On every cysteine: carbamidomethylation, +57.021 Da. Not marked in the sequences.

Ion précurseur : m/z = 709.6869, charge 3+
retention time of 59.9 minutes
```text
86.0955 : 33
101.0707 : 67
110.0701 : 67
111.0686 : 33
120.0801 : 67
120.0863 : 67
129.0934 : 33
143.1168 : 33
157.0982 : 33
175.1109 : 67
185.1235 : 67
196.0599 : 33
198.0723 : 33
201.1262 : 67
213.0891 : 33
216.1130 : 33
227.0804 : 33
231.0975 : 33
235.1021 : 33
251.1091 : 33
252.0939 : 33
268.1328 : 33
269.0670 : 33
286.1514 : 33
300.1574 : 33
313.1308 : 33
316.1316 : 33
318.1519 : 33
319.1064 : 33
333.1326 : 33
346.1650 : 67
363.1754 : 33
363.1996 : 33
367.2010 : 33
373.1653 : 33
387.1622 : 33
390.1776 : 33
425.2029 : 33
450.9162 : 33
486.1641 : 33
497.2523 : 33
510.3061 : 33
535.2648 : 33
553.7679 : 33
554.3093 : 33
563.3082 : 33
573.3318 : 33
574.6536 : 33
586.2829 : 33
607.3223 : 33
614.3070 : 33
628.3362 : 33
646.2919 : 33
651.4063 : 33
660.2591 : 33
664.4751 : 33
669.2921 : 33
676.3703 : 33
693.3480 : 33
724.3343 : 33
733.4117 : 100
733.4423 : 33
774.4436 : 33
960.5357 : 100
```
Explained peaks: {"363.1754": "y3", "563.3082": "y5", "676.3703": "y6", "733.4117": "y7", "367.2010": "y7++", "960.5357": "y10", "554.3093": "y11++", "387.1622": "b3-H2O", "86.0955": "Imm-L/I", "101.0707": "Imm-Q", "120.0801": "Imm-F"}
Peptide matches:
1. EFQAQTEGEFGGLGITVGMR: 0.90
Modifications: none
Molecular formula: C92H143N25O31S
Theoretical neutral mass: 2126.0103 Da
Bond coverage: 6 of 19
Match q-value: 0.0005
Observed mass: 2126.039 Da

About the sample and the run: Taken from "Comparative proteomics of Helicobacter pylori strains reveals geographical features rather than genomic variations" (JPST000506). The sample: organism: Helicobacter pylori. The protease here was trypsin.